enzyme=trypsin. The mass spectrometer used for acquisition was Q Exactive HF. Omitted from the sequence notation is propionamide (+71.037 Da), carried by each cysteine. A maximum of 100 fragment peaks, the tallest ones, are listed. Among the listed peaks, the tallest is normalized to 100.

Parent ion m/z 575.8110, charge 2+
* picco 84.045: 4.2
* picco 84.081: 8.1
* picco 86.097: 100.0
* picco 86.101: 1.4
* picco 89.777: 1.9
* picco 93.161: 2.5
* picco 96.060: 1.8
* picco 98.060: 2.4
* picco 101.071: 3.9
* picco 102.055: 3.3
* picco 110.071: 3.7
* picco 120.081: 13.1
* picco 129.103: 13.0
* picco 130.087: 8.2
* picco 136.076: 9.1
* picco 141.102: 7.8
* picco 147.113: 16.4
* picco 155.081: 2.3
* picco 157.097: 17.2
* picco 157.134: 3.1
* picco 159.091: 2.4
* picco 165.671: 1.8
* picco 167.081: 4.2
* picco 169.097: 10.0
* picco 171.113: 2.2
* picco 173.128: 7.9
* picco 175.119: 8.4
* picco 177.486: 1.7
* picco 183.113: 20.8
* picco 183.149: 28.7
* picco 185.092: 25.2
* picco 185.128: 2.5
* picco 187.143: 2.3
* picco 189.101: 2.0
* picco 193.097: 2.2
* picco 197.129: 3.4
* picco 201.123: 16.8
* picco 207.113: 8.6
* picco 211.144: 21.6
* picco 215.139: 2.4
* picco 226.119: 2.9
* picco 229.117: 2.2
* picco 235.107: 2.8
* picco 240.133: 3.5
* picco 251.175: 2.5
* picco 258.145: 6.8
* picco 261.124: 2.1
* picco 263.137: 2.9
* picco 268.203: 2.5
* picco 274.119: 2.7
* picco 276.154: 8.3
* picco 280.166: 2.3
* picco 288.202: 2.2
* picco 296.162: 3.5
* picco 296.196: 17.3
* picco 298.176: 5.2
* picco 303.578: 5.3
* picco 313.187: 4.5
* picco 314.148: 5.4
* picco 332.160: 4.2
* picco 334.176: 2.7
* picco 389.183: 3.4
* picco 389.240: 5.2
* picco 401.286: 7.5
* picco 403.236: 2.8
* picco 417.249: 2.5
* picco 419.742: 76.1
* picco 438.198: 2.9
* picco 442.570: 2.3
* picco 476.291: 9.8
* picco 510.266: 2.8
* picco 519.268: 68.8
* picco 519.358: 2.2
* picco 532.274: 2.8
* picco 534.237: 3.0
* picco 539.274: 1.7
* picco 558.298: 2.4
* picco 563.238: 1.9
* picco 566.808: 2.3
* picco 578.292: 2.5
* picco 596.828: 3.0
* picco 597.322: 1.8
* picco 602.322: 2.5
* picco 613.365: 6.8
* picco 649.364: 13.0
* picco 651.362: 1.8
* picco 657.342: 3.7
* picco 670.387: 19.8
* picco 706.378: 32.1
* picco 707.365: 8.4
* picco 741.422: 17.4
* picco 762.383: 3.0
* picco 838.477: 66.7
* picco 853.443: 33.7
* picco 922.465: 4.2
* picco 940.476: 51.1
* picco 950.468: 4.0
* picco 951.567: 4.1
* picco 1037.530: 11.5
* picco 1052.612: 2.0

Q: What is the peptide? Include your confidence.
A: LPSFGPYLEK
Probability: 0.99

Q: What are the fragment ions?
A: 84.045 = E-H2O immonium, 84.081 = K-NH3 immonium, 86.097 = L/I immonium, 102.055 = E immonium, 120.081 = F immonium, 129.103 = y1-H2O, 130.087 = y1-NH3, 136.076 = Y immonium, 147.113 = y1, 155.081 = GP internal, 157.097 = PS-CO internal, 167.081 = PS-H2O internal, 183.149 = a2, 185.092 = PS internal, 207.113 = SF-CO internal, 211.144 = b2, 235.107 = SF internal, 258.145 = y2-H2O, 261.124 = PY internal, 276.154 = y2, 280.166 = b3-H2O, 298.176 = b3, 314.148 = PSF-H2O internal, 332.160 = PSF internal, 389.183 = PSFG internal, 389.240 = y3, 510.266 = y9-H2O++, 519.268 = y9++, 566.808 = precursor-H2O++, 706.378 = y6, 762.383 = b7, 853.443 = y7, 922.465 = y8-H2O, 940.476 = y8, 1037.530 = y9
Probable co-eluting peptide: VTLPAGPDILR/2 at m/z 576.34, with 175.119 = y1, 201.123 = b2, 288.202 = y2, 401.286 = y3, 613.365 = y5, 670.387 = y6, 741.422 = y7, 838.477 = y8, 951.567 = y9, 1052.612 = y10